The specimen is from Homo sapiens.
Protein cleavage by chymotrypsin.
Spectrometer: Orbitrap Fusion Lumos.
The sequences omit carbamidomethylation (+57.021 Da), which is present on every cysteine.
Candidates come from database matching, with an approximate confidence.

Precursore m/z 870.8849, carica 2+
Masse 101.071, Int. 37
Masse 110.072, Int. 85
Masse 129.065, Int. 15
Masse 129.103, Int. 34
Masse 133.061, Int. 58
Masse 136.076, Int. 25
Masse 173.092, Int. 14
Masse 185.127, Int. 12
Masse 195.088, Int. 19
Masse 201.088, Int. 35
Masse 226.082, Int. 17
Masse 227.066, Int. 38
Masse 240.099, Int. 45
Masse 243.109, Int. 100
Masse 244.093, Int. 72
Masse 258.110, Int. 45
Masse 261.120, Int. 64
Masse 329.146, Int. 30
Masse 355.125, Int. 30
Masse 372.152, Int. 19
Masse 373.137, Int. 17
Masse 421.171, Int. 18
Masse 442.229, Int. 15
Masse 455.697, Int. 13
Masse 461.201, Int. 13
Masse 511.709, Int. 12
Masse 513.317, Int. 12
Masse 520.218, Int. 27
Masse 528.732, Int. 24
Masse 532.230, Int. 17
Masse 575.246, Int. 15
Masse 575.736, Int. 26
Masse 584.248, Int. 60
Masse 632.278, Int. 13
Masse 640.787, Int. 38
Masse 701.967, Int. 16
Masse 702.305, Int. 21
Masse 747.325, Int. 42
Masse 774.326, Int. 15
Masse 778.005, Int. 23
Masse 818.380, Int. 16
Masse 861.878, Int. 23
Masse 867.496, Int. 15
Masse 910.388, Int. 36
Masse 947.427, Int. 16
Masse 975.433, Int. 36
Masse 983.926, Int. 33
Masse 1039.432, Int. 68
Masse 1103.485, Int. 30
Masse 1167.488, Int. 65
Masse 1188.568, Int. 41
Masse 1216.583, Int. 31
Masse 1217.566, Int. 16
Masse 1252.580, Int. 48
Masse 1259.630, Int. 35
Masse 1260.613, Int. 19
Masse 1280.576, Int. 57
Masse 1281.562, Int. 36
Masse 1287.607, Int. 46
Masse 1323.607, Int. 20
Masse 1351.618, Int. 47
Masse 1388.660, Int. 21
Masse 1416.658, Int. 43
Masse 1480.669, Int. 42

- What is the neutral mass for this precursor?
  1739.755 Da, i.e. (m/z − 1.00728) × 2.

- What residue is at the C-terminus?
  Asparagine, i.e. N.

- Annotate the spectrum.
  243.109: y2-H2O+, 244.093: y2-NH3+, 1039.432: b8+, 1167.488: b9+, 261.120: y2+, 584.248: b9++, 133.061: y1+, 1280.576: b10+, 1252.580: a10+, 1351.618: b11+, 1287.607: b11-CH4SO+, 240.099: int(EQ-H2O), 258.110: int(EQ), 1416.658: b12-CH4SO+, 747.325: b6+, 1480.669: b12+, 640.787: b10++, 101.071: Imm-Q, 975.433: b8-CH4SO+, 910.388: b7+, 201.088: int(AE), 1216.583: b10-CH4SO+, 1103.485: b9-CH4SO+, 329.146: int(AEQ), 520.218: b8++, 575.736: b9-NH3++, 136.076: Imm-Y, 861.878: prec-H2O++, 372.152: y3-H2O+, 421.171: int(QYE), 373.137: y3-NH3+, 532.230: b4+, 442.229: int(EQLA), 575.246: b9-H2O++, 173.092: int(AE-CO), 632.278: b10-NH3++, 461.201: y4+, 455.697: b7++, 511.709: b8-NH3++, 185.127: int(LA)

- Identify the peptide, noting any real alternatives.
  NNM[Oxidation]RSQYEQLAEQN (secure, 99%)

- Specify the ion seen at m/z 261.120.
  The peak at m/z 261.120 is the ion y2+, which here means the last 2 residues (QN), charge 1+.

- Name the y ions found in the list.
  y1, y2 and y4.

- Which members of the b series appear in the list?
  b4, b6, b7, b8, b9, b10, b11 and b12.